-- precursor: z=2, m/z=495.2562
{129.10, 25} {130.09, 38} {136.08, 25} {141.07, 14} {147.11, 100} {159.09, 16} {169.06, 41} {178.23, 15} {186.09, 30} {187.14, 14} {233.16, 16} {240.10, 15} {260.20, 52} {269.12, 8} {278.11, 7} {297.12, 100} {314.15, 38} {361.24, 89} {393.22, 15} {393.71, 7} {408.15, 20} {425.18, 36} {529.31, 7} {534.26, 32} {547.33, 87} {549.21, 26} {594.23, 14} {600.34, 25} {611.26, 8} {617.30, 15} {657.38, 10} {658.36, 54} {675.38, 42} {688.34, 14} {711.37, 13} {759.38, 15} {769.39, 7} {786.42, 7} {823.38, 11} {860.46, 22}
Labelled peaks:
  147.11 y1 +K
  260.20 y2 +I
  361.24 y3 +T
  547.33 y4 +W
  675.38 y5 +Q
  860.46 y7 +GQ
  129.10 y1-18
  130.09 y1-17
  529.31 y4-18
  657.38 y5-18
  658.36 y5-17
  786.42 y6-17
  393.22 y6-18^2
  393.71 y6-17^2
  169.06 b2-18
  297.12 b3-18
  425.18 b4-18
  611.26 b5-18
  186.09 internal-GQ
  314.15 internal-GQQ
  159.09 imm(W)
Potential peptides:
- EGQQWTIK (confidence 0.99)
Molecular formula: C44H68N12O14 | Monoisotopic mass: 988.4978 Da | Mass error: +0.1 ppm | Matched intensity: 73% | Bonds covered: 6 of 7 | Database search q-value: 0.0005 | Protein match: Probable cytosolic iron-sulfur protein assembly protein Ciao1 (LOC113504425, A0A7E5WPA0) | Protein positions: 44-51 | Species: Trichoplusia ni | Neutral mass: 988.498 Da

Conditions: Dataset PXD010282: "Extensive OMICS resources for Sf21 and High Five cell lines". Species in the dataset: Spodoptera frugiperda and Trichoplusia ni. Sample conditions: strain: High Five; material: cells; extract: tryptic peptides, high pH reversed-phase prefractionated; method: MaxQuant Andromeda peak list, HCD FTMS. Protein cleavage by trypsin. Charge deconvolution was applied to those fragments whose charge was readable.